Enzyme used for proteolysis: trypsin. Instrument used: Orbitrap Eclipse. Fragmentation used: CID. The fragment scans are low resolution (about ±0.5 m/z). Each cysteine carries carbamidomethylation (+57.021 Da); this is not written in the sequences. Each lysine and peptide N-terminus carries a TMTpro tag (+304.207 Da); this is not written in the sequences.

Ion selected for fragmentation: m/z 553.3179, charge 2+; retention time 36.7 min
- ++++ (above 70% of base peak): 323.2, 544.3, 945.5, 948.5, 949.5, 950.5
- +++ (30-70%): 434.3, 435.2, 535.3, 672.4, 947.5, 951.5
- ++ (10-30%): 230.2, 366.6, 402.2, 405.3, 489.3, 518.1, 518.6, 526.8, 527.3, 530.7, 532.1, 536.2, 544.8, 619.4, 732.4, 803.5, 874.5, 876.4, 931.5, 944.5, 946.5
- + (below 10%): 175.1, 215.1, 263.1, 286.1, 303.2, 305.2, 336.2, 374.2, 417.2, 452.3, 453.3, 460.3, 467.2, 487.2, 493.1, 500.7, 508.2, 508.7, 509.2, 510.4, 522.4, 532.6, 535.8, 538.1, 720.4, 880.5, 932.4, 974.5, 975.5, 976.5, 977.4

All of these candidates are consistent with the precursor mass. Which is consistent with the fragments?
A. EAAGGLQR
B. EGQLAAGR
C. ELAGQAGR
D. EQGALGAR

Answer: B
b and y ions matched in the spectrum: 7 for A, 11 for B, 7 for C and 9 for D.

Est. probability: 99%
Peak annotations: 544.3 = precursor-H2O++ | 672.4 = y7 | 434.3 = b1 | 803.5 = b5 | 874.5 = b6 | 732.4 = b4 | 931.5 = b7 | 619.4 = b3 | 175.1 = y1 | 286.1 = y3-NH3 | 215.1 = y2-NH3 | 487.2 = y5 | 374.2 = y4 | 303.2 = y3 | 932.4 = b7 isotope